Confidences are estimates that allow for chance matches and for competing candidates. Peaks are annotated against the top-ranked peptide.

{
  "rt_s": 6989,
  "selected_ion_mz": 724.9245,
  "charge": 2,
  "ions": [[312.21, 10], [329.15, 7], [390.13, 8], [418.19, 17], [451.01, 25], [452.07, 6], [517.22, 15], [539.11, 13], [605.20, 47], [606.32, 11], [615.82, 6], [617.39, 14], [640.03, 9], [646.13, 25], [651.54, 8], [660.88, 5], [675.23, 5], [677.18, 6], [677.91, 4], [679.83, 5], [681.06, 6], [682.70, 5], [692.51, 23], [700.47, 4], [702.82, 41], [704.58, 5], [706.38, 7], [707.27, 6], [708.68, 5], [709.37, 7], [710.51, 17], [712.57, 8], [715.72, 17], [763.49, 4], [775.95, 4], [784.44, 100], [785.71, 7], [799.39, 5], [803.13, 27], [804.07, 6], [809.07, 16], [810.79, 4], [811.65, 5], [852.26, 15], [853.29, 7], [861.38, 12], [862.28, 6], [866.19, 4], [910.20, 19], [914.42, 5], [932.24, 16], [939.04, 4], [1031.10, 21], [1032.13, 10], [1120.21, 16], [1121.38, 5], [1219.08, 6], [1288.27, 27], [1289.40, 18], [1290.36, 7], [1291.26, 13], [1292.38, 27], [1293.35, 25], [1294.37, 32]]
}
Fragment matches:
| m/z | ion |
|---|---|
| 329.15 | y3 |
| 390.13 | a1 |
| 418.19 | b1 |
| 517.22 | b2 |
| 539.11 | y5 |
| 640.03 | y6 |
| 646.13 | b3 |
| 715.72 | precursor-H2O(2+) |
| 803.13 | y7 |
| 804.07 | y7 iso1 |
| 809.07 | b4 |
| 910.20 | b5 |
| 932.24 | y8 |
| 1031.10 | y9 |
| 1032.13 | y9 iso1 |
| 1120.21 | b7 |
| 1121.38 | b7 iso1 |
Leading candidate: [TMTpro]-LVEYTPIPGR
Confidence: 99%
Formula: C61[13C]7H110N14[15N]2O18 | Mass error: -1.0 ppm | Matched intensity: 28% | Cleavages seen: 6 of 9 | Protein match: Putative gene 41 protein (41, O48397) | Residues: 76-85 | Species: Bacillus phage | Order not shown by the fragments: P6-I7, P8-R10

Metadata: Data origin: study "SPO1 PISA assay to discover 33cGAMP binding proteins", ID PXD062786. Sample: Bacillus phage SPO1. Digestion enzyme: trypsin. The spectra come from Orbitrap Eclipse, and fragmentation was by CID. Expect fragment mass errors of up to 0.5 m/z.